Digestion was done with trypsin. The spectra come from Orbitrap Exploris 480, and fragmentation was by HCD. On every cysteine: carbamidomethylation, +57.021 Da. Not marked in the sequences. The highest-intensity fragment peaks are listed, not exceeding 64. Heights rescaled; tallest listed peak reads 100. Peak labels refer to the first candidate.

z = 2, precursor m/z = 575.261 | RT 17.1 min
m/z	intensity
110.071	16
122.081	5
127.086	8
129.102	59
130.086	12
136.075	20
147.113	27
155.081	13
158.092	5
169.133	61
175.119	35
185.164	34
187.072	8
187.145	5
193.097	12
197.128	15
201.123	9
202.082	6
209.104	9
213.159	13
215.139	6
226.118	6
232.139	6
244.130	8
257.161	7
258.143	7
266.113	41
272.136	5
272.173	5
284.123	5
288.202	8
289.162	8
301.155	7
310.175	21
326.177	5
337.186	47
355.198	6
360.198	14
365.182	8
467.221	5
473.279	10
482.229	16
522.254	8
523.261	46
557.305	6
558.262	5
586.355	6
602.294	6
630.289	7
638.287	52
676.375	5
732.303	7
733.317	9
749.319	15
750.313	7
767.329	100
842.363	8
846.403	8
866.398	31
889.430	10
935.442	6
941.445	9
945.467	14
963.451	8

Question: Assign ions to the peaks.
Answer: 175.119 y1, 289.162 y2, 360.198 y3, 523.261 y4, 638.287 y5, 767.329 y6, 866.398 y7, 963.451 y8, 482.229 y8^2, 187.072 b2, 284.123 b3, 158.092 y1-NH3, 272.136 y2-NH3, 749.319 y6-H2O, 266.113 b3-H2O, 365.182 b4-H2O, 127.086 internal GP-CO, 155.081 internal GP, 169.133 internal PV-CO, 197.128 internal PV, 136.075 Imm-Y

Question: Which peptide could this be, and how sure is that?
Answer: EGPVEDYANR - 99%

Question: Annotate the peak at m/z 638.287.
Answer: The peak at m/z 638.287 is y5: the last 5 residues (DYANR), charge 1+.

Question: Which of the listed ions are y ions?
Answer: y1, y2, y3, y4, y5, y6, y7 and y8.